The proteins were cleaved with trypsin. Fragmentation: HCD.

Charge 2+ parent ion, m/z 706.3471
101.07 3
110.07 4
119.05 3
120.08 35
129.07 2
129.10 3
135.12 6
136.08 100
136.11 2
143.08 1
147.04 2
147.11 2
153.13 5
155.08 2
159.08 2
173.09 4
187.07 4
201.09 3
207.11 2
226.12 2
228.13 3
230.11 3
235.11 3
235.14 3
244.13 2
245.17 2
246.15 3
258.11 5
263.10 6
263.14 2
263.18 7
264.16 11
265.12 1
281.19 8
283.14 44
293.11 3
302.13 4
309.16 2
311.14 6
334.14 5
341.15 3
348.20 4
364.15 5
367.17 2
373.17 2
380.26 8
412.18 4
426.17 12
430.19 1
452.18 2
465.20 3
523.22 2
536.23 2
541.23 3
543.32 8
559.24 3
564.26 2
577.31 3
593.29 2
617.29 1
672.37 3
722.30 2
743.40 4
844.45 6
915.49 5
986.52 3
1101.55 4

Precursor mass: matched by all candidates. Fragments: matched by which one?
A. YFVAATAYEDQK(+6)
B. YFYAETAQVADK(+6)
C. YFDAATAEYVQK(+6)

Answer: C, YFDAATAEYVQK(+6). Tally of matched b and y ions: 4 for A, 3 for B and 12 for C.

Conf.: 99%
Peaks accounted for: Y immonium 136.08; a2 283.14; F immonium 120.08; b3 426.17; y2-NH3 264.16; y2 281.19; y4 543.32; y3 380.26; y2-H2O 263.18; y1-H2O 135.12; int. FD 263.10; y7 844.45; b2 311.14; y1 153.13; int. FDA 334.14; int. AEY 364.15; y8 915.49; int. DAA 258.11; int. TAE 302.13; int. DA 187.07; y10 1101.55; y6 743.40; int. AT 173.09; int. FD-CO 235.11; y5 672.37; int. VQ 228.13; Q immonium 101.07; y9 986.52; int. AE 201.09; int. TAEY 465.20; int. EY 293.11; int. YV-CO 235.14; int. ATAE 373.17; int. DA-CO 159.08; y1-NH3 136.11; int. YV 263.14; int. AAT-H2O 226.12; int. AT-H2O 155.08; int. AAT 244.13; int. EY-CO 265.12; int. AA 143.08